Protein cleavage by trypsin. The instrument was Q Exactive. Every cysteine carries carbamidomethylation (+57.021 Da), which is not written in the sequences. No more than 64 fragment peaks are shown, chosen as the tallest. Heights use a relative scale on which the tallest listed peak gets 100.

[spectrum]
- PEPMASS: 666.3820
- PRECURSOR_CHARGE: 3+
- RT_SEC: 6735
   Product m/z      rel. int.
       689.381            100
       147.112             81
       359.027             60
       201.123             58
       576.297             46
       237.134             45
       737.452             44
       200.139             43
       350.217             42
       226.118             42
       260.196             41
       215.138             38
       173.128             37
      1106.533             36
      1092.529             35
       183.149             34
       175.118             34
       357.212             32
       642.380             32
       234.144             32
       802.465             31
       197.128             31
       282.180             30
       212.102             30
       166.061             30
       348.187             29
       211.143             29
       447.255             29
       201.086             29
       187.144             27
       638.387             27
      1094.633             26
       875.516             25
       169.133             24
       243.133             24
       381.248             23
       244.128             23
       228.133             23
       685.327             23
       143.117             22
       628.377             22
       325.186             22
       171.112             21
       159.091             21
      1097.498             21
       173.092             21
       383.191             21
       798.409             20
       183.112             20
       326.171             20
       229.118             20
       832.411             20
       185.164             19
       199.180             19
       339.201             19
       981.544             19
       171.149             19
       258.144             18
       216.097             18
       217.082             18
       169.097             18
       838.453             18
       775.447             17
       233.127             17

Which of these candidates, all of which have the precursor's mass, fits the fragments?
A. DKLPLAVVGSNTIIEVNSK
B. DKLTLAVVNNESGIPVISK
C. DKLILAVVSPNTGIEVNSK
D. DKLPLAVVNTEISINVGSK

Result: A, DKLPLAVVGSNTIIEVNSK. Count of matched b and y ions: 11 for A, 5 for B, 8 for C and 6 for D.

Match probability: 99%
What each peak is: {"147.11": "y1", "234.14": "y2", "348.19": "y3", "447.26": "y4", "576.30": "y5", "689.38": "y6", "802.47": "y7", "244.13": "b2", "357.21": "b3", "638.39": "b6", "737.45": "b7", "226.12": "b2-H2O", "339.20": "b3-H2O", "282.18": "internal PLA", "381.25": "internal PLAV"}